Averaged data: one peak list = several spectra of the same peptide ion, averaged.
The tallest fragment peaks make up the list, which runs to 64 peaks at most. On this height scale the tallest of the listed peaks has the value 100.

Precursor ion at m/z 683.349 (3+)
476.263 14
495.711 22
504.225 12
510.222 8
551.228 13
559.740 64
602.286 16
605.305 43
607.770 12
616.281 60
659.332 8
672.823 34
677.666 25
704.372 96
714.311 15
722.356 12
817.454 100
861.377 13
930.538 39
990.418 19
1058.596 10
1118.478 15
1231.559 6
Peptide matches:
1. KEDHGFFEQLLVESLEK (prob. 99%)
Chemical formula: C93H142N22O30 | Calculated monoisotopic mass: 2047.0262 Da | Matched intensity: 95% | Bonds covered: 9 of 16 | Order not shown by the fragments: K1-H4, G5-F6, S14-K17
Peaks accounted for: 476.263 (y4); 495.711 (b8^2+); 510.222 (b4); 551.228 (b9-17^2+); 559.740 (b9^2+); 605.305 (y5); 607.770 (b10-17^2+); 616.281 (b10^2+); 672.823 (b11^2+); 677.666 (precursor-17^3+); 704.372 (y6); 714.311 (b6); 722.356 (b12^2+); 817.454 (y7); 861.377 (b7); 930.538 (y8); 990.418 (b8); 1058.596 (y9); 1118.478 (b9); 1231.559 (b10)

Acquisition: The sample was obtained from Zea mays. Fragmentation: CID.